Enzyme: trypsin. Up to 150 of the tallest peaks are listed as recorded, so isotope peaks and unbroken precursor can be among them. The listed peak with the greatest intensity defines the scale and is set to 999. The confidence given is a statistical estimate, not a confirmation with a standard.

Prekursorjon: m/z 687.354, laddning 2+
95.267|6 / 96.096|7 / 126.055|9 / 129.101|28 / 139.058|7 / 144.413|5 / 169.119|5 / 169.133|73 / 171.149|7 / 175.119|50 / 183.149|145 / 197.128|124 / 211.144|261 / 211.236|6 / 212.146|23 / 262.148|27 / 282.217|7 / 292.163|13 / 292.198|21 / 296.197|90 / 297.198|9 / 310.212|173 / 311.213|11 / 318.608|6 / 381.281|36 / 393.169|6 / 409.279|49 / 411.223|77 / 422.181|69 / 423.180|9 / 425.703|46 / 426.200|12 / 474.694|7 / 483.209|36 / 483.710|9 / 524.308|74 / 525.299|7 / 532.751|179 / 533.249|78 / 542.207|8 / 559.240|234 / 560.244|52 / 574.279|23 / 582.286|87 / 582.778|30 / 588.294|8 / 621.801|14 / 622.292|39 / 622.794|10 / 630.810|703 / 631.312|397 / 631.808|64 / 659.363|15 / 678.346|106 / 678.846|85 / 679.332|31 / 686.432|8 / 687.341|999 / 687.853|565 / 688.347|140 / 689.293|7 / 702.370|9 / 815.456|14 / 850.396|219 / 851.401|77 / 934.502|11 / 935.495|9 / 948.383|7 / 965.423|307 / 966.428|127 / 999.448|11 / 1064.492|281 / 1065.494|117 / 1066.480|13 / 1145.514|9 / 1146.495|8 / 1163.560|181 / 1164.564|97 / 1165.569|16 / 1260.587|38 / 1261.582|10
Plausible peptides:
1. LPVVDYKHC[+57.0215]SR (confidence 0.99)
Chemical formula: C60H96N18O17S
Explained intensity: 69%
Cleavages seen: 9 of 10
Protein: Chymotrypsin-like elastase family member 3A (CELA3A, P09093)
Protein positions: 180-190
Protein's organism: Homo sapiens
Precursor neutral mass: 1372.693 Da
Residues the ladder does not order: Y6-K7
Annotated peaks: internal-PV-CO = 169.133; y1 = 175.119; a2 = 183.149; internal-PV = 197.128; b2 = 211.144; b2 isotope = 212.146; y2 = 262.148; a3 = 282.217; internal-YK = 292.163; b3-H2O = 292.198; internal-PVV = 296.197; internal-PVV isotope = 297.198; b3 = 310.212; b3 isotope = 311.213; b4 = 409.279; internal-PVVD = 411.223; y3 = 422.181; y3 isotope = 423.180; y6++ = 425.703; b5 = 524.308; y8++ = 532.751; y8++ isotope = 533.249; y4-NH3 = 542.207; y4 = 559.240; y4 isotope = 560.244; y9++ = 582.286; y10-H2O++ = 621.801; y10-NH3++ = 622.292; y10-NH3++ isotope = 622.794; y10++ = 630.810; y10++ isotope = 631.312; y10++ 2nd isotope = 631.808; p-H2O++ = 678.346; p-H2O++ isotope = 678.846; b7 = 815.456; y6 = 850.396; y6 isotope = 851.401; y7 = 965.423; y7 isotope = 966.428; y8 = 1064.492; y8 isotope = 1065.494; y9 = 1163.560; y9 isotope = 1164.564; y9 2nd isotope = 1165.569